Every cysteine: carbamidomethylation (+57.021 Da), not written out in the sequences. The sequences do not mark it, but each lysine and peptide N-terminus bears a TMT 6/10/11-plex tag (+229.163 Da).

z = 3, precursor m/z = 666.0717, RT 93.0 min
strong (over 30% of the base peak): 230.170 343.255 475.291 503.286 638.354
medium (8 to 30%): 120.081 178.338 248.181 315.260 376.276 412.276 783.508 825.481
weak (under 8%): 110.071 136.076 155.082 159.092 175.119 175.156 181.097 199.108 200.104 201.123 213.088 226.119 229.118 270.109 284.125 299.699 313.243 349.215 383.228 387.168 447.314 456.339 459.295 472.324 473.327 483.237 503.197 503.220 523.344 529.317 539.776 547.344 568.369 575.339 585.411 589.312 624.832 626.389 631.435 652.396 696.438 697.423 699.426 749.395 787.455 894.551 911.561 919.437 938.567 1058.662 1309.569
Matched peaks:
175.119  y1 +R
472.324  y4 +ALL
585.411  y5 +I
783.508  y7 +PT
911.561  y8 +Q
343.255  b1 +L
626.389  b3 +PW
697.423  b4 +A
825.481  b5 +Q
938.567  b6 +L
315.260  a1
383.228  int PTIA
483.237  int PWAQ
120.081  F immonium
159.092  W immonium
230.170  whole tag
Candidate: LPWAQLFQPTIALLR, almost certain, 99%
Modified residues: only the fixed ones; Formula: C94[13C]4H155N22[15N]O21; Monoisotopic mass: 1995.1872 Da; Precursor error: +3.0 ppm; Cleavages seen: 10 of 14; From protein: Glutathione hydrolase 5 proenzyme (GGT5, P36269); Location: 157-171; Organism: Homo sapiens; Neutral mass: 1995.193 Da

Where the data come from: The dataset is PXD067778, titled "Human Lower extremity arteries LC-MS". Sample organism: Homo sapiens. The sample: material: lower extremity artery. Digestion enzyme: trypsin. Instrument = TripleTOF 5600; fragmentation = HCD.